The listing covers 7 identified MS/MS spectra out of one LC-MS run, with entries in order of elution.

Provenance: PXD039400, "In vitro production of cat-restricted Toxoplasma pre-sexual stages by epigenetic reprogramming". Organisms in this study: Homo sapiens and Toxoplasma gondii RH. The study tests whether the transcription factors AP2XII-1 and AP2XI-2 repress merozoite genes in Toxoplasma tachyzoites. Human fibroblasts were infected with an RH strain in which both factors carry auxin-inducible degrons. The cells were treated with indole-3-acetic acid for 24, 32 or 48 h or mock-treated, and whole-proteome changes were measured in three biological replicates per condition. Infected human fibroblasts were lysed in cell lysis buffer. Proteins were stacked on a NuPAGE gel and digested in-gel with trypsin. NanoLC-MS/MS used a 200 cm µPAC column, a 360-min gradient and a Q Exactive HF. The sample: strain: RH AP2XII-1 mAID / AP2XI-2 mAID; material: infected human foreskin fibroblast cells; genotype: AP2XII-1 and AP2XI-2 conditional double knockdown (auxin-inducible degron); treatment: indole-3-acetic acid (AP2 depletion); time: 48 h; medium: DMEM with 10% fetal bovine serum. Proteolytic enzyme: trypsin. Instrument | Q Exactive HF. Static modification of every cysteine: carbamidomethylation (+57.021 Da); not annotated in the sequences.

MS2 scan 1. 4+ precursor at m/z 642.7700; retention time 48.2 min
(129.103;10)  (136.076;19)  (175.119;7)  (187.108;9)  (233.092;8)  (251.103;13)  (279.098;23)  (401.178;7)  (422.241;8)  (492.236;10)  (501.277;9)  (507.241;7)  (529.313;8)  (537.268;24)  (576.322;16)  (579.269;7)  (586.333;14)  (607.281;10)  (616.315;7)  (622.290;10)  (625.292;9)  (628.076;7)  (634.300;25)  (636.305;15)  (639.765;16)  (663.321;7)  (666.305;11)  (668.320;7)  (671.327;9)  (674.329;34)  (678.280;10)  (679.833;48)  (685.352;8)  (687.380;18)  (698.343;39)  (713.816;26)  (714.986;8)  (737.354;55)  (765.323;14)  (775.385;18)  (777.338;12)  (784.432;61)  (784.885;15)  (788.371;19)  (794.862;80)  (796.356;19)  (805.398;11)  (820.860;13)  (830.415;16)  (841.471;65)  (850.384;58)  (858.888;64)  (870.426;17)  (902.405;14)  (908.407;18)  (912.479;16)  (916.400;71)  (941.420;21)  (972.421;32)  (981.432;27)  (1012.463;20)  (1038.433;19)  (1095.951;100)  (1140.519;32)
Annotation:
422.241 y3 +FQK
537.268 y4 +D
674.329 y5 +H
679.833 y12(2+)
737.354 y13(2+) +D
794.862 y14(2+) +D
858.888 y15(2+) +Q
916.400 y16(2+) +D
1038.433 y18(2+) +DE
1095.951 y19(2+) +D
279.098 b2 +YD
129.103 y1-18
671.327 y12-17(2+)
850.384 y15-17(2+)
972.421 y17-17(2+)
251.103 a2
136.076 imm Y
Suggested sequence: YDVDDEDQDDSGRANAQHDFQK [99%]
Calculated mass: 2567.0433 Da; Source protein: Prolyl endopeptidase (BN1205_033470, B9QH13); Neutral mass: 2567.051 Da

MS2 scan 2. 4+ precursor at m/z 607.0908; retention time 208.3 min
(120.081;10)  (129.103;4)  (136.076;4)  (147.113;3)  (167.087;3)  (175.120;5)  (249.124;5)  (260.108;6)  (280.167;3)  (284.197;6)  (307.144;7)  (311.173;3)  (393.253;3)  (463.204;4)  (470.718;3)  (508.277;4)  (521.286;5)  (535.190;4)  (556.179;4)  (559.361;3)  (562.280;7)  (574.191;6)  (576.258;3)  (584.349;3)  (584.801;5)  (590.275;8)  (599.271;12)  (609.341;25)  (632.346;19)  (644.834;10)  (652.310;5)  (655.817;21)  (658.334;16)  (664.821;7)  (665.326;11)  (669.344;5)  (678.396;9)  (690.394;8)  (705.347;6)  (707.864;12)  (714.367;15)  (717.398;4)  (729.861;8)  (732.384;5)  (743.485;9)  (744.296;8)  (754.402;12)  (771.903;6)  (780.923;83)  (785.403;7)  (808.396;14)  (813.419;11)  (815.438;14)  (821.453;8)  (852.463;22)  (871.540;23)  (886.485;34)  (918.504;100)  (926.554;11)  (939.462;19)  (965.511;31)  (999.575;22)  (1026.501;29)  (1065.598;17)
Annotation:
147.113 y1 +K
393.253 y3 +FV
508.277 y4 +D
815.438 y7 +GLH
886.485 y8 +A
999.575 y9 +I
732.384 y14(2+)
780.923 y15(2+) +P
965.511 y20(2+)
284.197 b3 +IGI
129.103 y1-18
771.903 y15-18(2+)
463.204 internal PGGHN
562.280 internal PGGHNV
120.081 imm F
Suggested sequence: IGIVLSGGPAPGGHNVIAGLHDFVK [90%]
Calculated mass: 2424.3278 Da; Source protein: Probable ATP-dependent 6-phosphofructokinase (BN1205_090400, B6KFH7); Neutral mass: 2424.334 Da

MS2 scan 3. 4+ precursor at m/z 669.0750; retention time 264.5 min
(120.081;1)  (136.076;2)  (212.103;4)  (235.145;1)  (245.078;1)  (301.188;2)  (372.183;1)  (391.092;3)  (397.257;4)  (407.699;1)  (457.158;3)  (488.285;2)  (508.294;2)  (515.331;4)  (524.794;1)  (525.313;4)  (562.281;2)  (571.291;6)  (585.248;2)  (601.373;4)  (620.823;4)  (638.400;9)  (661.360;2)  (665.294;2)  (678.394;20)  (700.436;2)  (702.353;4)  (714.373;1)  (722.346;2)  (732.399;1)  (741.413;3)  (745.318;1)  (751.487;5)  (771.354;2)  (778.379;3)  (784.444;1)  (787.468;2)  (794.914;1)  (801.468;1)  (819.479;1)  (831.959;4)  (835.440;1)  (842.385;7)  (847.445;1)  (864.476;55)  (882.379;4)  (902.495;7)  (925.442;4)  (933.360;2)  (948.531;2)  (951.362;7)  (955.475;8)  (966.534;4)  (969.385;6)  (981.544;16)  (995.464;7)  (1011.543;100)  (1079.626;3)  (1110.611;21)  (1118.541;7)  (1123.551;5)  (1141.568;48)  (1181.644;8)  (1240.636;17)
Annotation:
397.257 y3 +HLK
525.313 y4 +Q
638.400 y5 +L
751.487 y6 +I
981.544 y8 +DD
1141.568 y9 +C
571.291 y9(2+)
1240.636 y10 +V
620.823 y10(2+)
702.353 y11(2+) +Y
245.078 b2 +ED
508.294 y4-17
1123.551 y9-18
562.281 y9-18(2+)
835.440 y14-17(2+)
969.385 b9-18
391.092 internal CDD
457.158 internal PDED
136.076 imm Y
Suggested sequence: EDAPDEDKSVALYVCDDILQHLK [90%]
Calculated mass: 2672.2640 Da; Source protein: HEAT repeat-containing protein (BN1205_026320, B6KJ39); Neutral mass: 2672.271 Da

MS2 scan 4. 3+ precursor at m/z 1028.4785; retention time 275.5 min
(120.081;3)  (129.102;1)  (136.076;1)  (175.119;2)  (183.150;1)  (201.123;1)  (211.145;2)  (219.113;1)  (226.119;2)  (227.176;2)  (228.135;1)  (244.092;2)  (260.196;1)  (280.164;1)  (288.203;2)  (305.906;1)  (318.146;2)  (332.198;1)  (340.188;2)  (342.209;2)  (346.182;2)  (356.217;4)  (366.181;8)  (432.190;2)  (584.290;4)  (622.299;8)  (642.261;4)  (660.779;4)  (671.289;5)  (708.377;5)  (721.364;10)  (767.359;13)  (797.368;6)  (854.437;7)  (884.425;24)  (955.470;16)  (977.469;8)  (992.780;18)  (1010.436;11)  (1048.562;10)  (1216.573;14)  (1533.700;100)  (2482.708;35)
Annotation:
175.119 y1 +R
346.182 y3 +NG
622.299 y5 +FE
721.364 y6 +V
884.425 y7 +Y
955.470 y8 +A
1216.573 y10 +NF
1533.700 y13 +PGY
767.359 y13(2+)
219.113 b2 +AF
366.181 b3 +F
183.150 internal LP-28
211.145 internal LP
226.119 internal PQ
244.092 internal DQ
318.146 internal PGY
432.190 internal PGYN
120.081 imm F
136.076 imm Y
Suggested sequence: AFFLPQSATADQDSAPGYNFAYVFENGR [90%]
Calculated mass: 3082.4097 Da; Neutral mass: 3082.414 Da

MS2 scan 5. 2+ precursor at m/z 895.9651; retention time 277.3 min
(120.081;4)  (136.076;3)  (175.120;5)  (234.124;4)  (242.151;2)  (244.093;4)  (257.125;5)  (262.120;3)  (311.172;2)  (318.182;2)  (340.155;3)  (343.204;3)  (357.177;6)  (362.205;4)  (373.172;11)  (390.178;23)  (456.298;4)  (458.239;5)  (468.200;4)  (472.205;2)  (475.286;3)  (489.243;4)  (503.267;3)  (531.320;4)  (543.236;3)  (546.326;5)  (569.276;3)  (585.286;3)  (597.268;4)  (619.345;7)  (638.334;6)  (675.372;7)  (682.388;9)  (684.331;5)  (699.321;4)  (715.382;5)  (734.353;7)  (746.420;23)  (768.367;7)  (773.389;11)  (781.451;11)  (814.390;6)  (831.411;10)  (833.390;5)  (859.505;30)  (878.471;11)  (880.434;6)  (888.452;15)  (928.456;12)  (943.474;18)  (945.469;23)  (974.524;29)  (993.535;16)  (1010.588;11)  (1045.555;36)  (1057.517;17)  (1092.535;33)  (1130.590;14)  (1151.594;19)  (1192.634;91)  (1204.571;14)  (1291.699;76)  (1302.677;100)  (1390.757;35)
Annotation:
619.345 y5
888.452 y8 +PGD
945.469 y9 +G
1092.535 y10 +F
1302.677 y12 +PL
262.120 b2 +NF
390.178 b3 +Q
489.243 b4 +V
773.389 y7-18
928.456 y9-17
569.276 b5-17
234.124 a2
318.182 internal LFG
120.081 imm F
Suggested sequence: NFQVPLFGPGDLMEVK [90%]
Calculated mass: 1789.9073 Da; Neutral mass: 1789.916 Da

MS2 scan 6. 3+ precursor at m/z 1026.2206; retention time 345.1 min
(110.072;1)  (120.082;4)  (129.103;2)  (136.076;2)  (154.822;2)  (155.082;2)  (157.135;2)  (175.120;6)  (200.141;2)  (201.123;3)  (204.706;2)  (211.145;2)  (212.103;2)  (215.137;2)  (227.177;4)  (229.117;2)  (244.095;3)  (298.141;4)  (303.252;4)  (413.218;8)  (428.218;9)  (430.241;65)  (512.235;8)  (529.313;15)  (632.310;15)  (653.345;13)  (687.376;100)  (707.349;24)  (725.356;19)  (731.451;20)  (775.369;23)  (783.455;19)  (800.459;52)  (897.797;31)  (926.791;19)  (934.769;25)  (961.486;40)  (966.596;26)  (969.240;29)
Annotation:
175.120 y1 +R
430.241 y4 +PGT
529.313 y5 +V
687.376 y7 +GT
800.459 y8 +L
227.177 b2 +LL
725.356 b6
413.218 y4-17
707.349 b6-18
155.082 internal PG
201.123 internal TV
212.103 internal PN
120.082 imm F
136.076 imm Y
Suggested sequence: LLM[+15.9949]SYTPFTTPNLLAEQINLLGTVPGTR [90%]
Calculated mass: 3075.6315 Da; Source protein: Corepressor complex CRC230 (BN1205_106750, A0A0F7V117); Neutral mass: 3075.640 Da

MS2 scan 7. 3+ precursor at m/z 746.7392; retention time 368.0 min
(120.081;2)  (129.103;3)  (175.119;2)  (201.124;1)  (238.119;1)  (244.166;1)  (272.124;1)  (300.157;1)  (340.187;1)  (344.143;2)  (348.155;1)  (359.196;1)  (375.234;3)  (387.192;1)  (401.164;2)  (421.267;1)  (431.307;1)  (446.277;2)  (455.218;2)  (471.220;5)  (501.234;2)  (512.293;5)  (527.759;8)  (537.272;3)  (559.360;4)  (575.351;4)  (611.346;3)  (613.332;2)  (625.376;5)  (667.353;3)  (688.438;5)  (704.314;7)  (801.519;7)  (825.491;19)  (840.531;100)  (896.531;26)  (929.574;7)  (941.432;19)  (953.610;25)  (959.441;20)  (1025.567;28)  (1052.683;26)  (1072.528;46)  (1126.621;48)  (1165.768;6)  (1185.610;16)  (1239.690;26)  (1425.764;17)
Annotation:
175.119 y1 +R
375.234 y3 +SI
512.293 y4 +H
625.376 y5 +L
825.491 y7 +SL
896.531 y8 +A
1025.567 y9 +E
1126.621 y10 +T
1239.690 y11 +L
1425.764 y13 +GE
272.124 b3 +GVD
611.346 y11-18(2+)
129.103 a2
344.143 internal DDL
Suggested sequence: GVDDLLSLGELTEASLLHSIR [99%]
Calculated mass: 2237.1903 Da; Source protein: Myosin I (BN1205_024600, B9Q536); Neutral mass: 2237.196 Da